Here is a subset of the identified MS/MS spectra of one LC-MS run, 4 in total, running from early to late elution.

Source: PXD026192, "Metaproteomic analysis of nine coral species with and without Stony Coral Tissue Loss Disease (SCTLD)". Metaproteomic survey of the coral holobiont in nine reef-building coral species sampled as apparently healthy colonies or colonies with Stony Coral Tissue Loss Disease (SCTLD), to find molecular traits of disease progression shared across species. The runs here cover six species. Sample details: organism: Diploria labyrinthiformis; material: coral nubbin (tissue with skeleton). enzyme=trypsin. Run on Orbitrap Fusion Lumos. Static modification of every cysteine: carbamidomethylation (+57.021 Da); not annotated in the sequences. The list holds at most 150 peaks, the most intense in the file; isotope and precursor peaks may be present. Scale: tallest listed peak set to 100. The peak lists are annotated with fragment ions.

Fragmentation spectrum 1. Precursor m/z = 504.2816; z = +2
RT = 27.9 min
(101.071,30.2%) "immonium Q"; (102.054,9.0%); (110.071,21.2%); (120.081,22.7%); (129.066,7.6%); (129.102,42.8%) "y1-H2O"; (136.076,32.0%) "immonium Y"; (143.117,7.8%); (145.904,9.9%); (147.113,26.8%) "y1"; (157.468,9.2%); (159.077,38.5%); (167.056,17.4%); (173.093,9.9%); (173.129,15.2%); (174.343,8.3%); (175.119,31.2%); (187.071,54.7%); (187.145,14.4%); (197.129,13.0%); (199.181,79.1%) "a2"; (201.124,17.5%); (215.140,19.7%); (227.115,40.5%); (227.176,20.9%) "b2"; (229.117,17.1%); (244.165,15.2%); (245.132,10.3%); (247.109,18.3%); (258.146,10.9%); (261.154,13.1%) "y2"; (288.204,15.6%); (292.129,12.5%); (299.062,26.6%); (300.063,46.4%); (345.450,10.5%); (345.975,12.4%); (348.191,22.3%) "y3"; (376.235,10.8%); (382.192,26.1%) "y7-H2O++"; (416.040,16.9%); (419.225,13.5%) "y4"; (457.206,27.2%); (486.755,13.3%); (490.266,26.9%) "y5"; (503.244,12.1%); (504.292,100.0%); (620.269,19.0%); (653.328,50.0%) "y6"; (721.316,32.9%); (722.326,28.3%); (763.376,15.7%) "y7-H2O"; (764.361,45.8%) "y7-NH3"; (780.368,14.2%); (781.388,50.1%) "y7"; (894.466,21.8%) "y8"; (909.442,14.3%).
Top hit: ILQYAASNK - very high, 99%
Modifications: none
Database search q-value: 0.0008

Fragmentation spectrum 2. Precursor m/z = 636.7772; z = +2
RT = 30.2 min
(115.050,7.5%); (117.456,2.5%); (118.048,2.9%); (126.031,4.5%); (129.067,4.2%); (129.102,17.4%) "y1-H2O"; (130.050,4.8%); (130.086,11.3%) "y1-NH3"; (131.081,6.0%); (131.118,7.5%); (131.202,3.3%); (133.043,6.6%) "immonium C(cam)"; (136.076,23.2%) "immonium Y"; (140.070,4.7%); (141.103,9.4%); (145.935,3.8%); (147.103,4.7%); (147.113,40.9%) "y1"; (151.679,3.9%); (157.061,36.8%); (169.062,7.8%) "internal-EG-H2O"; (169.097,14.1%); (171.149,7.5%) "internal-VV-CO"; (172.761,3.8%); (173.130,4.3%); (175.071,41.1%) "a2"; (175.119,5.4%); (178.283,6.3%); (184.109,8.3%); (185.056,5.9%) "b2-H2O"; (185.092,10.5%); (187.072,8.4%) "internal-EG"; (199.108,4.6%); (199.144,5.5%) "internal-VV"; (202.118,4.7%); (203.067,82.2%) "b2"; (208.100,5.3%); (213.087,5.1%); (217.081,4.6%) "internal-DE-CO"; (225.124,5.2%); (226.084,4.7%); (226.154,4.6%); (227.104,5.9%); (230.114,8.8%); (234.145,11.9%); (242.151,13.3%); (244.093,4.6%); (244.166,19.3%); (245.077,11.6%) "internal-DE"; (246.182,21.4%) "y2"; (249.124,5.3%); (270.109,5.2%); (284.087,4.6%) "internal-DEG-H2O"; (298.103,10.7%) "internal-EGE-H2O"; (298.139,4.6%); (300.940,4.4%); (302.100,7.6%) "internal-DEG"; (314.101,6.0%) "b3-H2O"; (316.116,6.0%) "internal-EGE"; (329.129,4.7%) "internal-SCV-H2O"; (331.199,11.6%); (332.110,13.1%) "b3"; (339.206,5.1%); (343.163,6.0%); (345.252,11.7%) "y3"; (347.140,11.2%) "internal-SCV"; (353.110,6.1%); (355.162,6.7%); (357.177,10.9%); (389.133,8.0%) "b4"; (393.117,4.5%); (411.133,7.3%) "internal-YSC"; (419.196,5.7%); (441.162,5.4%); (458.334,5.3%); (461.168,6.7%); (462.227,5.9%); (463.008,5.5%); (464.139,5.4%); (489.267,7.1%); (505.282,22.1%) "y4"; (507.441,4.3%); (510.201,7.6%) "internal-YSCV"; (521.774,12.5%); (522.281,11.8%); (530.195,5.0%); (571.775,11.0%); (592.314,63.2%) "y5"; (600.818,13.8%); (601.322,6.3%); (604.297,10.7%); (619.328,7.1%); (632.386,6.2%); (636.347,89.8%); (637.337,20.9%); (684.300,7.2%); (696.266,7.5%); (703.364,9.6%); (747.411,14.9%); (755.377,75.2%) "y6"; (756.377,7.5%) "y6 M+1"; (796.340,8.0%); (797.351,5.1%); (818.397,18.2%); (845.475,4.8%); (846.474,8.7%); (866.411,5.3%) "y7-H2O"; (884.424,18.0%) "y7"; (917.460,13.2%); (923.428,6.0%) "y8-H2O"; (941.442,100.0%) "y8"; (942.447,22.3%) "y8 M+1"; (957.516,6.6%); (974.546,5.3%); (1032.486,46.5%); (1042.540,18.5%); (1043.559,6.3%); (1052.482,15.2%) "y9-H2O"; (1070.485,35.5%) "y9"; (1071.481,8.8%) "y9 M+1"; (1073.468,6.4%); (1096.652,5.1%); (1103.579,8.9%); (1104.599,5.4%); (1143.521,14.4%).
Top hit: SDEGEYSCVVK - very high, 99%
Modifications: only the fixed ones
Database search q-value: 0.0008

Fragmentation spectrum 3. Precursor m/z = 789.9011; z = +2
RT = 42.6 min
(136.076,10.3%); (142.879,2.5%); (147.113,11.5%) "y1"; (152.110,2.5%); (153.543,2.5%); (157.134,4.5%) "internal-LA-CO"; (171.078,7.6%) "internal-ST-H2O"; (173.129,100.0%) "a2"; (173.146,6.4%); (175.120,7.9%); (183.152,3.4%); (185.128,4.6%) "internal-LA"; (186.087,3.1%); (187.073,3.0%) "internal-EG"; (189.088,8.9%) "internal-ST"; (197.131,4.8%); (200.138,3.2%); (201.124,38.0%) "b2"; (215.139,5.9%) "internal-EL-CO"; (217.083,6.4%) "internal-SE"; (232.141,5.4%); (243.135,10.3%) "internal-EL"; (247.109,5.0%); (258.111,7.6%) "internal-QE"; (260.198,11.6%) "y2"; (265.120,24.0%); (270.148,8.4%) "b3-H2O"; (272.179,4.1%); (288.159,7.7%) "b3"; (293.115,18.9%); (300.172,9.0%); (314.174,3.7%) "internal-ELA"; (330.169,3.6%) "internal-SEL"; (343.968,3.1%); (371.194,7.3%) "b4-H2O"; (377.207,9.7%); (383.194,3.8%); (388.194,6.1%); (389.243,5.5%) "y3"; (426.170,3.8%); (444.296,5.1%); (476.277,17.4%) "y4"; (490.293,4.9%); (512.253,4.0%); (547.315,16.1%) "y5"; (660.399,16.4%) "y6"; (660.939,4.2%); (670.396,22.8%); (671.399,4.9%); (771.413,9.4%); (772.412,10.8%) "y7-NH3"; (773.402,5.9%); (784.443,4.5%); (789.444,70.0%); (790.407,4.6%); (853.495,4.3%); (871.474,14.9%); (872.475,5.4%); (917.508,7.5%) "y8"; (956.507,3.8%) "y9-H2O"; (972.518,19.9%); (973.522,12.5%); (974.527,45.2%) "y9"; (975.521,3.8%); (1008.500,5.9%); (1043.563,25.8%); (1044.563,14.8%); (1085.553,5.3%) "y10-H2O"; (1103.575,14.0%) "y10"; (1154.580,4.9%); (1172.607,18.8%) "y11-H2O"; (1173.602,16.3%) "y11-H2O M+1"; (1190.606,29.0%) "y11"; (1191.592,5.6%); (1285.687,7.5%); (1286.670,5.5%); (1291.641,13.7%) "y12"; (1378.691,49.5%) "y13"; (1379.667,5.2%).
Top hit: TVSTSEGQELASELK - very high, 99%
Modifications: none
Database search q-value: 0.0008

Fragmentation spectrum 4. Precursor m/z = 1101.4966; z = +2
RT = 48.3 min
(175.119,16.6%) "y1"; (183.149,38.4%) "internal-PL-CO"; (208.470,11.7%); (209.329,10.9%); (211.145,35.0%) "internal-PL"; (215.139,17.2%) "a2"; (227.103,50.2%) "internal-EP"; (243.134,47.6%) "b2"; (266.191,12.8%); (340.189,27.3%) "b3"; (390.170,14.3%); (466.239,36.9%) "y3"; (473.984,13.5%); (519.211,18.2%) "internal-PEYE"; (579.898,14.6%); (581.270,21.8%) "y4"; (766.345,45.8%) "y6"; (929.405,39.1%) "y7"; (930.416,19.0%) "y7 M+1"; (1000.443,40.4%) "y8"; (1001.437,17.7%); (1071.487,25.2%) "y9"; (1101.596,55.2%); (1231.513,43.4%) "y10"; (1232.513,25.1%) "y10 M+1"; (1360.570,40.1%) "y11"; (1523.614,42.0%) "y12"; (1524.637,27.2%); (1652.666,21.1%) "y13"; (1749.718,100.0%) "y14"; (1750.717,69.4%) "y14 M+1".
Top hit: IEPLPEYECAAYGQDQYR - very high, 99%
Modifications: only the fixed ones
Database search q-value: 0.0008